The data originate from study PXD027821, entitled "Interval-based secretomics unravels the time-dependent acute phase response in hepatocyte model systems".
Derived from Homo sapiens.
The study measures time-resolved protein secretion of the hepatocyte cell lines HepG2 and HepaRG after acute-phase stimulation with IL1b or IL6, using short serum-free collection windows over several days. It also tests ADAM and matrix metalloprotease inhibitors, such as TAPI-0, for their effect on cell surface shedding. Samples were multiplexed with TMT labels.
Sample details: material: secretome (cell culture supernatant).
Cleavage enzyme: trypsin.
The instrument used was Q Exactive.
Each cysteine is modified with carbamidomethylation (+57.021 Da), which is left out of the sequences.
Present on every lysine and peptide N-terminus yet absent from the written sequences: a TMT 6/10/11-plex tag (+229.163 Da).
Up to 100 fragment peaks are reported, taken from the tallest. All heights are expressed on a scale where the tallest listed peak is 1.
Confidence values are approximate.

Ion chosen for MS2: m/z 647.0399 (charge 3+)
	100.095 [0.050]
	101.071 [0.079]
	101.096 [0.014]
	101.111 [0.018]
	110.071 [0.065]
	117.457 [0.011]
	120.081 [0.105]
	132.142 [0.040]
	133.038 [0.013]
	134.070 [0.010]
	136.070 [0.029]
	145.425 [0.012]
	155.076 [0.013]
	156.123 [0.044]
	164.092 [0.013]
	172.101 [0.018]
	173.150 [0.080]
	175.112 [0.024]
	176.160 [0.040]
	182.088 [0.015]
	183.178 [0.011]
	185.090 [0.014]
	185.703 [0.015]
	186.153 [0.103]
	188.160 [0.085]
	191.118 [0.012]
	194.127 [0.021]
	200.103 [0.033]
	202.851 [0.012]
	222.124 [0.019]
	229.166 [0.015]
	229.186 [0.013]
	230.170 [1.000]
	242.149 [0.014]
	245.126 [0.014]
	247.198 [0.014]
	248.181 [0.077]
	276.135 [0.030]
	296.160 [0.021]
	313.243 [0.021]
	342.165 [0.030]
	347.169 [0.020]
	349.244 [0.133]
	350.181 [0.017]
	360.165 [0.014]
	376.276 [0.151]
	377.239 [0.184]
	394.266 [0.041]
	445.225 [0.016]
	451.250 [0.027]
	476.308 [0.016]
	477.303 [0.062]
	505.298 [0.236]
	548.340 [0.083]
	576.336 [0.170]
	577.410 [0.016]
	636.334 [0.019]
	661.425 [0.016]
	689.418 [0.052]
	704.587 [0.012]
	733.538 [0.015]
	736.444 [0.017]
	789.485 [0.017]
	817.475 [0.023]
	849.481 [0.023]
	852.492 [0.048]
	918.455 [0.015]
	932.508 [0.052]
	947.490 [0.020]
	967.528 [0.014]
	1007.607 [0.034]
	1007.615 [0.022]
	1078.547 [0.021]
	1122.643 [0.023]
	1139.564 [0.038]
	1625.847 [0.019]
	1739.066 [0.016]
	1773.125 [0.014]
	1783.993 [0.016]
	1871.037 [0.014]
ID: FQALQDNCKK (almost certain, 99%)
Modified residues: only the fixed ones | Chemical formula: C77[13C]12H146N19[15N]3O23S | Theoretical neutral mass: 1938.0966 Da | Cleavages seen: 8 of 9 | Protein: Activating signal cointegrator 1 complex subunit 3 (ASCC3, Q8N3C0) | Measured neutral mass: 1938.098 Da
Marked peaks: Imm-Q = 101.07; Imm-F = 120.08; tag ion = 230.17; a1 = 349.24; y1 = 376.28; b1 = 377.24; a2 = 477.30; b2 = 505.30; a3 = 548.34; b3 = 576.34; a4 = 661.43; b4 = 689.42; y2 = 733.54; a5 = 789.49; b5 = 817.48; b6 = 932.51; y4 = 1007.61; y5 = 1122.64